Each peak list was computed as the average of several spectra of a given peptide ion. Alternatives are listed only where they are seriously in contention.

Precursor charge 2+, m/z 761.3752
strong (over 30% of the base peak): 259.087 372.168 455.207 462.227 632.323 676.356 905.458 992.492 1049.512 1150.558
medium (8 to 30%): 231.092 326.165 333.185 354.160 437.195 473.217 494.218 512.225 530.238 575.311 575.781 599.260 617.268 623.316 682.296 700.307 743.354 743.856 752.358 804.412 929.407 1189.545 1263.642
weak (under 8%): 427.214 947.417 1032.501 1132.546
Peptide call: EEITGSTQTLEWK (prob. 99%)
Elemental formula: C66H104N16O25; Bonds covered: 10 of 12; From protein: DNA-directed RNA polymerase subunit alpha (rpoA, P09562); Location: 4-16; Organism: Zea mays; Residues the ladder does not order: W12-K13
What each peak is:
333.185 y2
462.227 y3
575.311 y4
676.356 y5
804.412 y6
905.458 y7
992.492 y8
1049.512 y9
1150.558 y10
575.781 y10^2
1263.642 y11
632.323 y11^2
259.087 b2
372.168 b3
473.217 b4
530.238 b5
617.268 b6
947.417 b9
1189.545 b11
1132.546 y10-18
623.316 y11-18^2
354.160 b3-18
455.207 b4-18
512.225 b5-18
599.260 b6-18
700.307 b7-18
929.407 b9-18
231.092 a2
752.358 parent-18^2

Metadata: Biological source: Zea mays. Fragmentation used: CID.